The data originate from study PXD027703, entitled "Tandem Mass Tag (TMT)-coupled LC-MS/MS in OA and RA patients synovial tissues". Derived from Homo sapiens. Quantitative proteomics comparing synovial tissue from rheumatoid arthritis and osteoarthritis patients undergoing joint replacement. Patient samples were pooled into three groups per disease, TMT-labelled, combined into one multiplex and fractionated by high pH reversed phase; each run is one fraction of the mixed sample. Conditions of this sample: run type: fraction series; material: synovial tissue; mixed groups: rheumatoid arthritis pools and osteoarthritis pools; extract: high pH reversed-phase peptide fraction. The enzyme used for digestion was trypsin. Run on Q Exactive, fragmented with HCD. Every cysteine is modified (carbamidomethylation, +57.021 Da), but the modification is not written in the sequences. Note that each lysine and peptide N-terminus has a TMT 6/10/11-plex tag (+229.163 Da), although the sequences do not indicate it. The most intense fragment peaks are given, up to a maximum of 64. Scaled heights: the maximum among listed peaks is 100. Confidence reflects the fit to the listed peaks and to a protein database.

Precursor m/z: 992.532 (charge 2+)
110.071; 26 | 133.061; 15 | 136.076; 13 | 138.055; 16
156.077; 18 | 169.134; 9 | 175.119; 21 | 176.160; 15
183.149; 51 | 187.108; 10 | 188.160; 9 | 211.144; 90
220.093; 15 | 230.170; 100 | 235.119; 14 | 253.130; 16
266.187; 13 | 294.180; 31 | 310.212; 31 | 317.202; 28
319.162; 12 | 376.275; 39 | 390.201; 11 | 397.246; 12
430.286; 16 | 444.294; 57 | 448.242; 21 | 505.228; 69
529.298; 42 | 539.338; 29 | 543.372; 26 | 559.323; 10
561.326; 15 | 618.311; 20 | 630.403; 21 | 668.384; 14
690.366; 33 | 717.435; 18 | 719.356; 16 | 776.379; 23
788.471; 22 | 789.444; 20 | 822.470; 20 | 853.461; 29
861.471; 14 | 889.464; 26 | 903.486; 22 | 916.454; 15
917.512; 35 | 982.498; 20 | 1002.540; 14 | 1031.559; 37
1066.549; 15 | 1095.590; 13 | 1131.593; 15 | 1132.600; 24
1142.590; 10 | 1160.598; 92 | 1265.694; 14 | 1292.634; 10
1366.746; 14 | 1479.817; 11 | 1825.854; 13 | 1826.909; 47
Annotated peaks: 376.275 = y1 | 539.338 = y2 | 668.384 = y3 | 853.461 = y5 | 982.498 = y6 | 1095.590 = y7 | 1265.694 = y9 | 1366.746 = y10 | 1479.817 = y11 | 390.201 = b1 | 505.228 = b2 | 618.311 = b3 | 719.356 = b4 | 776.379 = b5 | 889.464 = b6 | 1002.540 = b7 | 1131.593 = b8 | 861.471 = a6 | 136.076 = immonium Y | 230.170 = tag ion
Match: CDITGLLEGQEYK
Posterior probability: 90%
Modifications: only the fixed ones; Intensity explained: 32%; Protein match: Titin (TTN, Q8WZ42); Residues: 16181-16193; Species: Homo sapiens; Stretches of unproven order: G9-Q10